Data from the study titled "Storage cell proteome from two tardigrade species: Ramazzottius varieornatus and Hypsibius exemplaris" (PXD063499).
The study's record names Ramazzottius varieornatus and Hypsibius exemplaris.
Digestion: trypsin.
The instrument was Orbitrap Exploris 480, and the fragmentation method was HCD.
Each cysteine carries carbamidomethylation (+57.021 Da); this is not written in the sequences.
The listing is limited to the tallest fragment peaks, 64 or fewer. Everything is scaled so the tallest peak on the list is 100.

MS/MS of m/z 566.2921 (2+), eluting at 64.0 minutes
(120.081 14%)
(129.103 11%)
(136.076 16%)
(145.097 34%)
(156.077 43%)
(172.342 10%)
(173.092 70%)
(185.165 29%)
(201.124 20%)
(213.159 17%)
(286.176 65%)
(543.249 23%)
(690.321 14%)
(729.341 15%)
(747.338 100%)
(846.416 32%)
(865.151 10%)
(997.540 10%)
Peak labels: 156.077 -> y1 | 543.249 -> y6 | 690.321 -> y7 | 747.338 -> y8 | 846.416 -> y9 | 173.092 -> b2 | 286.176 -> b3 | 145.097 -> a2 | 185.165 -> int LV-CO | 213.159 -> int LV | 120.081 -> Imm-F
Best hit: TALVGFSGSGVH (prob. 99%)
Molecular formula: C50H78N14O16
Calculated monoisotopic mass: 1130.5720 Da
Mass error: -2.1 ppm
Share of listed intensity explained: 83%
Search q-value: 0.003
Protein's organism: Ramazzottius varieornatus
Precursor neutral mass: 1130.570 Da
Peptide ends: one end was not made by the enzyme